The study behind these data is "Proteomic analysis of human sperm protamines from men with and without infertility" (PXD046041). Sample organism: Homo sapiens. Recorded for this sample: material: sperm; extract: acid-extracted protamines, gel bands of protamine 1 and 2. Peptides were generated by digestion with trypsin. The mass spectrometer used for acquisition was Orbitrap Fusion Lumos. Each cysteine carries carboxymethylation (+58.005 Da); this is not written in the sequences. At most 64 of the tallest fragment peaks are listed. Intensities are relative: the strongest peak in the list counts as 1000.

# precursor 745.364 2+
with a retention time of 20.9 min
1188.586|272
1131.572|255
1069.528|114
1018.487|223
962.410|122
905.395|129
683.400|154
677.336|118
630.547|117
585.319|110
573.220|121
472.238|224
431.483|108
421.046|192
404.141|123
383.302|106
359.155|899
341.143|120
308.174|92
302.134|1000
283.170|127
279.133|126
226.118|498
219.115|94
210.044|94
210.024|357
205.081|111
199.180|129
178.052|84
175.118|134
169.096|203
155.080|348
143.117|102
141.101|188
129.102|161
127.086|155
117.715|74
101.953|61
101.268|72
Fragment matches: internal GP-CO (127.086) | internal PA-CO (141.101) | internal GP (155.080) | internal PA (169.096) | y2 (205.081) | internal GPA (226.118) | y3 (302.134) | y4-H2O (341.143) | y4 (359.155) | y5 (472.238) | y6 (585.319) | b8 (905.395) | b9 (1018.487) | b10 (1131.572) | b11 (1188.586)
Proposed sequence: SCLKNTEALLGPAD
Probability correct: 90%
Mods: only the fixed ones; Intensity explained: 61%; Backbone bonds with an ion: 5 of 13; Measured neutral mass: 1488.713 Da; Residues the ladder does not order: S1-A8, A13-D14